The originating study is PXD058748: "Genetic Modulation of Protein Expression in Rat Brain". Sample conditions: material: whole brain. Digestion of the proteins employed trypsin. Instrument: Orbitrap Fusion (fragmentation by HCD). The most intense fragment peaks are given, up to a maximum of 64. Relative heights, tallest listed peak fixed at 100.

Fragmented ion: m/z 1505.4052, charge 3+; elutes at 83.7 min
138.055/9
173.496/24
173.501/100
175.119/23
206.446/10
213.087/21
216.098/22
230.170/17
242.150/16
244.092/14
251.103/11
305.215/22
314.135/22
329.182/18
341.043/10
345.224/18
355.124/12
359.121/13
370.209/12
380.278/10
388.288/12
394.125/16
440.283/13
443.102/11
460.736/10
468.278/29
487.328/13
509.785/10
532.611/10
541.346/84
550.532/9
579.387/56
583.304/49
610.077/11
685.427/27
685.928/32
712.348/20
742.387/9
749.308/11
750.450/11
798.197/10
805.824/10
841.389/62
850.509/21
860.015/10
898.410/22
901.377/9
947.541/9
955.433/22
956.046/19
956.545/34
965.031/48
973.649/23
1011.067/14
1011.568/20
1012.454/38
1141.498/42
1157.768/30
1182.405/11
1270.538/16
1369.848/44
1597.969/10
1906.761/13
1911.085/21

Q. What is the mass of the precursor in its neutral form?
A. Take the m/z, subtract 1.00728, multiply what remains by 3, and you get 4513.194 Da.

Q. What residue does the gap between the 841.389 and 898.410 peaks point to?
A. gap=57.021; residue=glycine (G); residue mass=57.021

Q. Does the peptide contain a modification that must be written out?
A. Affirmative: a TMTpro tag on the N-terminus and a TMTpro tag on K30.

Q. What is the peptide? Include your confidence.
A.
#1 [TMTpro]-YDEEGGGEEDQDYDLSQLQQPDTVEPDAIK[TMTpro]PVGIR, probability 99%

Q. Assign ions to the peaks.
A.
ion	m/z
y1	175.119
y3	345.224
y5	541.346
y6	973.649
y6^2+	487.328
y8	1157.768
y8^2+	579.387
y10	1369.848
y10^2+	685.427
y12	1597.969
y15	1911.085
y15^2+	956.046
b1	468.278
b2	583.304
b3	712.348
b4	841.389
b5	898.410
b6	955.433
b7	1012.454
b8	1141.498
b9	1270.538
y15-NH3^2+	947.541
y16-H2O^2+	1011.067
y16-NH3^2+	1011.568
a1	440.283
int PD	213.087
int SQ	216.098
int QL	242.150
int DQ	244.092
int PDT	314.135
int LSQ	329.182
int DQD	359.121
int QLQ	370.209
int DYD	394.125
intact tag	305.215
y10^2+ iso1	685.928
y15^2+ iso1	956.545

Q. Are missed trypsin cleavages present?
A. The peptide contains none.

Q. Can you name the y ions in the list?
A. y1, y3, y5, y6, y8, y10, y12 and y15.

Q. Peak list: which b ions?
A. b1, b2, b3, b4, b5, b6, b7, b8 and b9.